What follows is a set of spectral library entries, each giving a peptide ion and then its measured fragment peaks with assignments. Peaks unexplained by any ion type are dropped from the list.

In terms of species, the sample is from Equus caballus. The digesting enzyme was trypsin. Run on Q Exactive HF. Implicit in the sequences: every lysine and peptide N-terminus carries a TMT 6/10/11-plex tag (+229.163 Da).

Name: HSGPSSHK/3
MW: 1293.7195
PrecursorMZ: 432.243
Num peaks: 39
110.07 805 H immonium
184.12 57 b(1)²⁺
197.10 54 int(SH-CO)
218.63 88 b(2)-H2O²⁺
225.10 97 int(SH)
227.63 85 b(2)²⁺
230.17 723 tag ion
247.14 158 b(3)-H2O²⁺
256.14 202 b(3)²⁺
257.17 427 y(2)²⁺
291.68 49 y(3)-H2O²⁺
300.69 107 y(3)²⁺
304.67 45 b(4)²⁺
339.18 139 b(5)-H2O²⁺
339.23 107 a(1)
344.20 45 y(4)²⁺
348.19 48 b(5)²⁺
367.23 326 b(1)
376.28 999 y(1)
392.73 48 y(5)²⁺
426.24 37 parent-H2O³⁺
454.26 221 b(2)
483.29 49 a(3)
493.27 94 b(3)-H2O
511.28 669 b(3)
513.33 401 y(2)
582.35 67 y(3)-H2O
600.37 191 y(3)
667.37 81 a(5)
669.39 51 y(4)-H2O
677.36 60 b(5)-H2O
687.40 174 y(4)
695.37 93 b(5)
754.40 97 a(6)
764.39 106 b(6)-H2O
782.40 66 b(6)
784.45 38 y(5)
841.47 38 y(6)
928.50 58 y(7)
Confidence: firm, 99%